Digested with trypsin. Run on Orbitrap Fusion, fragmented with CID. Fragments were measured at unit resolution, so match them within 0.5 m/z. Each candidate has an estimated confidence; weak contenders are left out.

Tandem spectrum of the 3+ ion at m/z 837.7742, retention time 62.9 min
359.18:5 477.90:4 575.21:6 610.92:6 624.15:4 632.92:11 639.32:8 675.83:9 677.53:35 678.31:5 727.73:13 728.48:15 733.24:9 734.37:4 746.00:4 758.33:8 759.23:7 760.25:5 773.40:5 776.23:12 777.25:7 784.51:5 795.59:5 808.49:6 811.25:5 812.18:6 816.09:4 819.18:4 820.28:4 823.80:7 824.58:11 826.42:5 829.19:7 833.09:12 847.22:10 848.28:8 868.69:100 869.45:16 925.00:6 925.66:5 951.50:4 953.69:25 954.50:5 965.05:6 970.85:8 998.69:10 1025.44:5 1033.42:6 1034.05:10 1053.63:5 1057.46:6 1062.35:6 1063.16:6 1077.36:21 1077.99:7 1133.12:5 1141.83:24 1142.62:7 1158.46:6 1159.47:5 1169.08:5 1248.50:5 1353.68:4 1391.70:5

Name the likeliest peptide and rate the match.
1) TQESC[Carbamidomethyl]GIAPLTPSQSPK[TMT6plex]PEVR | 99%

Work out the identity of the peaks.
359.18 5 b3
477.90 4 unknown
575.21 6 unknown
610.92 6 unknown
624.15 4 unknown
632.92 11 unknown
639.32 8 unknown
675.83 9 unknown
677.53 35 y10²⁺
678.31 5 unknown
727.73 13 y11²⁺
728.48 15 unknown
733.24 9 unknown
734.37 4 unknown
746.00 4 unknown
758.33 8 b7-H2O
759.23 7 unknown
760.25 5 unknown
773.40 5 unknown
776.23 12 b7
777.25 7 b7 13C
784.51 5 y12²⁺
795.59 5 unknown
808.49 6 unknown
811.25 5 unknown
812.18 6 unknown
816.09 4 unknown
819.18 4 unknown
820.28 4 unknown
823.80 7 unknown
824.58 11 unknown
826.42 5 unknown
829.19 7 unknown
833.09 12 y13²⁺
847.22 10 b8
848.28 8 unknown
868.69 100 y14²⁺
869.45 16 unknown
925.00 6 y15²⁺
925.66 5 unknown
951.50 4 unknown
953.69 25 y16²⁺
954.50 5 unknown
965.05 6 unknown
970.85 8 unknown
998.69 10 unknown
1025.44 5 unknown
1033.42 6 unknown
1034.05 10 y17²⁺
1053.63 5 unknown
1057.46 6 b10
1062.35 6 unknown
1063.16 6 unknown
1077.36 21 y18²⁺
1077.99 7 unknown
1133.12 5 unknown
1141.83 24 y19²⁺
1142.62 7 unknown
1158.46 6 b11
1159.47 5 b11 13C
1169.08 5 b20²⁺
1248.50 5 unknown
1353.68 4 y10
1391.70 5 unknown

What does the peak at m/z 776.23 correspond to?
For m/z 776.23, the assignment is b7: the first 7 residues (TQESCGI), charge 1+.

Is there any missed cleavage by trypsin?
There are none.

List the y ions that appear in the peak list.
y10, y11, y12, y13, y14, y15, y16, y17, y18 and y19.

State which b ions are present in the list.
b3, b7, b8, b10, b11 and b20.